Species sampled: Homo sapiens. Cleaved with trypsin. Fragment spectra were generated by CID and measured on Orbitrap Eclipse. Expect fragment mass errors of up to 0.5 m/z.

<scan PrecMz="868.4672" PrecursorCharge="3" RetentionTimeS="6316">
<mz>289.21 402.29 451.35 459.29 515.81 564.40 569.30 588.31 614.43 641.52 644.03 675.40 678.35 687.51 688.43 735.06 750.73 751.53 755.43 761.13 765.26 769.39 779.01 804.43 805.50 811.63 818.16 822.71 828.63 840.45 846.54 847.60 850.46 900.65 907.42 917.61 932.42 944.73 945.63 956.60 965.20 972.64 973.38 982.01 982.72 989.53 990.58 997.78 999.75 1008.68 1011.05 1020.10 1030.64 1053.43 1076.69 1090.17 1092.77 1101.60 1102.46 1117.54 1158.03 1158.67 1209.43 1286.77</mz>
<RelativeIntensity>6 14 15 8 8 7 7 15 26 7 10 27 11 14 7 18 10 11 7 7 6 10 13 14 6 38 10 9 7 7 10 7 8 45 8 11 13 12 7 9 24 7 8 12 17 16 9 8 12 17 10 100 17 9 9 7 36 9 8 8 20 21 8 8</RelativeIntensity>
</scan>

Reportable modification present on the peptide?
Yes. On the peptide: a TMTpro tag on the N-terminus.

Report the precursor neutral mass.
2602.380 Da, from (m/z − 1.00728) × 3.

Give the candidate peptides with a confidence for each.
[TMTpro]-QAALSAALQQSLQNAESWINR
Match probability: 99%

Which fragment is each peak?
y2 +NR at 289.21, y3 +I at 402.29, y4 +W at 588.31, y5 +S at 675.40, y6 +E at 804.43, y8 +NA at 989.53, y9 +Q at 1117.54, b6 at 846.54, b7 +A at 917.61, b8 +L at 1030.64, b8^2 at 515.81, b9 +Q at 1158.67, b10 +Q at 1286.77, b10^2 at 644.03, b11^2 +S at 687.51, b15^2 at 900.65, b16^2 +E at 965.20, b17^2 +S at 1008.68, b18^2 +W at 1101.60, b19^2 +I at 1158.03, b6-18 at 828.63, b12-18^2 at 735.06, b17-18^2 at 999.75, b18-18^2 at 1092.77, y6 13C at 805.50, b6 13C at 847.60, y8 13C at 990.58

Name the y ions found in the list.
y2, y3, y4, y5, y6, y8 and y9.

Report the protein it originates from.
Disco-interacting protein 2 homolog B (DIP2B, Q9P265), residues 157 to 177.